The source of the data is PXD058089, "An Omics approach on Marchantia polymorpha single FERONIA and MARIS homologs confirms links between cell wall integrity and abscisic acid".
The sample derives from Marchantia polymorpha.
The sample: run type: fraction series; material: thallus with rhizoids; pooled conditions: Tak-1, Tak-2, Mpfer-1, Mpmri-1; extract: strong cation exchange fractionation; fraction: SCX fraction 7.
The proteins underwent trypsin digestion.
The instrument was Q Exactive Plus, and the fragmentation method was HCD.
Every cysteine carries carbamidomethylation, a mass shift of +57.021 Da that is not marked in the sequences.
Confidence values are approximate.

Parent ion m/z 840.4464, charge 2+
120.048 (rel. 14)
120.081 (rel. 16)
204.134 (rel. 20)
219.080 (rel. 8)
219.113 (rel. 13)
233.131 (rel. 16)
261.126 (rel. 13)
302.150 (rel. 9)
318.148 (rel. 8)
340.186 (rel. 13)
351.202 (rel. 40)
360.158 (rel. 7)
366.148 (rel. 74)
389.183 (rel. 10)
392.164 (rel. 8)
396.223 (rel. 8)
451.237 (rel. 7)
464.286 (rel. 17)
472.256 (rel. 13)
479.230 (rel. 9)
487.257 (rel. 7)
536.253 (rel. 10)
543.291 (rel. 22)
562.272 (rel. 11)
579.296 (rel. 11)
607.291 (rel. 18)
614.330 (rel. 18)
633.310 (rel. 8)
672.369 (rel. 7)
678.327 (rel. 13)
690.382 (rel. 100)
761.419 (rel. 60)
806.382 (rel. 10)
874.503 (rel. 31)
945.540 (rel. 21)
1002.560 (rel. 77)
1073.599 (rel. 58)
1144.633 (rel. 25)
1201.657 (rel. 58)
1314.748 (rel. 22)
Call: FAM(+15.99)LGAAGAIAPEIFGK (confident, 99%)
Formula: C78H122N18O21S; Calculated monoisotopic mass: 1678.8753 Da; Precursor error: +1.8 ppm; Share of listed intensity explained: 94%; Bonds covered: 13 of 16; From protein: Chlorophyll a-b binding protein, chloroplastic (AXG93_948s1250, A0A176VHT1); Protein positions: 112-128; Precursor neutral mass: 1678.878 Da; Residues whose order the peaks leave open: F1-A2, P12-E13, G16-K17
Marked peaks:
120.048 (rel. 14) [?]
120.081 (rel. 16) [Imm-F]
204.134 (rel. 20) [y2]
219.080 (rel. 8) [AM(+15.99) internal]
219.113 (rel. 13) [b2]
233.131 (rel. 16) [M(+15.99)L-CO internal]
261.126 (rel. 13) [M(+15.99)L internal]
302.150 (rel. 9) [b3-CH4SO]
318.148 (rel. 8) [M(+15.99)LG internal]
340.186 (rel. 13) [PEI internal]
351.202 (rel. 40) [y3]
360.158 (rel. 7) [?]
366.148 (rel. 74) [b3]
389.183 (rel. 10) [AM(+15.99)LG internal]
392.164 (rel. 8) [?]
396.223 (rel. 8) [?]
451.237 (rel. 7) [a4]
464.286 (rel. 17) [y4]
472.256 (rel. 13) [b5-CH4SO]
479.230 (rel. 9) [b4]
487.257 (rel. 7) [PEIF internal]
536.253 (rel. 10) [b5]
543.291 (rel. 22) [b6-CH4SO]
562.272 (rel. 11) [?]
579.296 (rel. 11) [a6]
607.291 (rel. 18) [b6]
614.330 (rel. 18) [b7-CH4SO]
633.310 (rel. 8) [?]
672.369 (rel. 7) [y6-H2O]
678.327 (rel. 13) [b7]
690.382 (rel. 100) [y6]
761.419 (rel. 60) [y7]
806.382 (rel. 10) [b9]
874.503 (rel. 31) [y8]
945.540 (rel. 21) [y9]
1002.560 (rel. 77) [y10]
1073.599 (rel. 58) [y11]
1144.633 (rel. 25) [y12]
1201.657 (rel. 58) [y13]
1314.748 (rel. 22) [y14]